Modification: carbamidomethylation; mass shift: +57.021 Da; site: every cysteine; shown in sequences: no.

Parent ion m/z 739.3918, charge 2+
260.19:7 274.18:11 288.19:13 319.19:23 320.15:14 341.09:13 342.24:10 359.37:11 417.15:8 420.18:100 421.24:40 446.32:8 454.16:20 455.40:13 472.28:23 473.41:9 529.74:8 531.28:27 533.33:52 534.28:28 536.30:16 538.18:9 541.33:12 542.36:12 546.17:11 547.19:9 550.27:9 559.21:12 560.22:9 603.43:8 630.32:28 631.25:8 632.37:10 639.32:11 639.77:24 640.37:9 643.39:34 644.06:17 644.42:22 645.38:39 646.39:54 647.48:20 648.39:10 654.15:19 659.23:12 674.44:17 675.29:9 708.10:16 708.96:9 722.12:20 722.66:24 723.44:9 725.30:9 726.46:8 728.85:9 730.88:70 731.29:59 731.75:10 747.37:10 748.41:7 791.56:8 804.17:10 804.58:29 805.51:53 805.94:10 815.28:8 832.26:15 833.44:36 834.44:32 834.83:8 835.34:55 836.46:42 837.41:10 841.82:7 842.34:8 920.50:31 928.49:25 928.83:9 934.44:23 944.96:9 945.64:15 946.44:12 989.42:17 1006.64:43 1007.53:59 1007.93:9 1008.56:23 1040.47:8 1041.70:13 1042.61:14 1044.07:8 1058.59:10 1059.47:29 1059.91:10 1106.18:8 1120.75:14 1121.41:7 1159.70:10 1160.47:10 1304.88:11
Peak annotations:
319.19,y3 +GSR
420.18,y4 +T
533.33,y5 +I
646.39,y6 +L
747.37,y7 +T
804.58,y8 +G
1006.64,y10 +SD
639.32,y13 2+ +SAL
288.19,b3 +SIS
359.37,b4 +A
472.28,b5 +L
559.21,b6 +S
674.44,b7 +D
731.29,b8 +G
832.26,b9 +T
945.64,b10 +L
1058.59,b11 +I
1159.70,b12 +T
341.09,b4-H2O
454.16,b5-H2O
541.33,b6-H2O
1040.47,b11-H2O
260.19,a3
531.28,a6
730.88,prec-H2O 2+
473.41,b5 13C
647.48,y6 13C
675.29,b7 13C
Best hit: SISALSDGTLITGSR, almost certain, 99%
Elemental formula: C61H108N18O24; Calculated mass: 1476.7784 Da; Explained intensity: 37%; From protein: Phospholipase A-2-activating protein (AB1Y20_008053, A0AB34IVK0); Protein positions: 21-35

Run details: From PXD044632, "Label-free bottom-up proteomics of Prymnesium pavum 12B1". Organism: Prymnesium parvum. Sample conditions: strain: 12B1; material: lyophilized cell pellet; extract: tryptic peptides (urea/SDS lysate). The peptides result from digestion with trypsin. Which instrument and fragmentation? Orbitrap Fusion and CID. Fragment m/z values are accurate only to about 0.5.